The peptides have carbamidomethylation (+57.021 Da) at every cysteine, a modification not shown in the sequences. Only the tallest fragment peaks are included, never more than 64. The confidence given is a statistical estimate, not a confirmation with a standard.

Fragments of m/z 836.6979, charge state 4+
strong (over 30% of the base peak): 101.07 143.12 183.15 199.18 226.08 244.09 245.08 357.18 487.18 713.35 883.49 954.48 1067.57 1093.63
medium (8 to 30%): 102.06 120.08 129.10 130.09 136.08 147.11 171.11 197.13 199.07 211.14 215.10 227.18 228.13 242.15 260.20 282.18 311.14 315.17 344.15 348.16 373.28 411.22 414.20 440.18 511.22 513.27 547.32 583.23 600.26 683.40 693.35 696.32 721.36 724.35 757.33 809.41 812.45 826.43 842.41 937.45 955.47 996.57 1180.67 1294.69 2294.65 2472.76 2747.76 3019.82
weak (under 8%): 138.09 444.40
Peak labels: 101.07: imm Q, 102.06: imm E, 120.08: imm F, 129.10: y1-H2O, 130.09: y1-NH3, 136.08: imm Y, 143.12: int(LG-CO), 147.11: y1, 171.11: int(LG), 183.15: int(PL-CO), 199.18: a2, 211.14: int(PL), 215.10: int(VD), 226.08: int(NE-H2O), 227.18: b2, 228.13: int(IN), 242.15: int(IQ), 244.09: int(NE), 245.08: int(DE), 260.20: y2, 282.18: int(PLA), 311.14: int(FY), 315.17: int(LNS), 348.16: int(AEF), 357.18: int(INE), 373.28: y3, 411.22: int(PLAE), 414.20: int(GIEN), 440.18: int(EFY), 487.18: int(NENE), 511.22: int(AEFY), 547.32: y9++, 683.40: y5, 696.32: b6-NH3, 713.35: b6, 721.36: int(PLAEFY), 809.41: b7-NH3, 812.45: y6, 826.43: b7, 883.49: y7, 937.45: b8-NH3, 954.48: b8, 996.57: y8, 1067.57: b9, 1093.63: y9, 1180.67: b10, 1294.69: y11
Top candidate: IINENEIQLLGIENVDELNSPLAEFYILK
Confidence: almost certain, 99%
PTMs: none; Mass error: +0.8 ppm; Share of listed intensity explained: 86%; Backbone bonds with an ion: 15 of 28; Observed mass: 3342.762 Da; Stretches of unproven order: N3-E6, G11-L18, N19-S20, F25-Y26

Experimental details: The sample: material: cell pellet. The sample was digested using trypsin. Mass spectrometer: Q Exactive.